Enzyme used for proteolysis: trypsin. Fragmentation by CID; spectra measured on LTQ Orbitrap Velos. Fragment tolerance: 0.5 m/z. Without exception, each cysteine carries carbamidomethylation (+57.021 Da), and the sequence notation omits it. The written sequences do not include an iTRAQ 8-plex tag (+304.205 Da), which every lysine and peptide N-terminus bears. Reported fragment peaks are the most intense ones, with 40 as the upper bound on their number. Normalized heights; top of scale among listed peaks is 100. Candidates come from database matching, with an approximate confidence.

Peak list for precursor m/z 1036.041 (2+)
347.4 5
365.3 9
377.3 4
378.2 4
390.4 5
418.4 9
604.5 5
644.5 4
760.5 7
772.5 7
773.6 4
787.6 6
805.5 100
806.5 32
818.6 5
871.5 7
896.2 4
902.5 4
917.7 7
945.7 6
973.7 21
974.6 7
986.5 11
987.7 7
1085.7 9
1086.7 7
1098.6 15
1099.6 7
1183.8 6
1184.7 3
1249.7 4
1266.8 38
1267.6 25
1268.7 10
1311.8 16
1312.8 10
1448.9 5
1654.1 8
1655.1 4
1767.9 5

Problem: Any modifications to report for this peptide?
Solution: Nope.

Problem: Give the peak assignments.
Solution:
390.4  a(1)
418.4  b(1)
760.5  y(6)
787.6  b(5)-18
805.5  b(5)
806.5  b(5) isotope
818.6  y(15)-18^2+
871.5  y(7)-17
896.2  b(14)^2+
902.5  b(6)
945.7  a(7)
973.7  b(7)
974.6  b(7) isotope
1098.6  y(9)
1099.6  y(9) isotope
1183.8  b(9)
1184.7  b(9) isotope
1249.7  y(11)-17
1266.8  y(11)
1267.6  y(11) isotope
1311.8  b(10)
1312.8  b(10) isotope
1448.9  b(11)
1654.1  y(15)
1655.1  y(15) isotope

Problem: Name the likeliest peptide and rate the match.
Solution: LGQSDPAPLQHQVDVY
Conf.: near certain

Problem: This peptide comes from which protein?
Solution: Transketolase (Tkt, P50137, Rattus norvegicus), residues 187 to 202.

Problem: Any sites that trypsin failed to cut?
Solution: None were missed.

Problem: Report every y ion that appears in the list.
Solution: y6, y9, y11 and y15.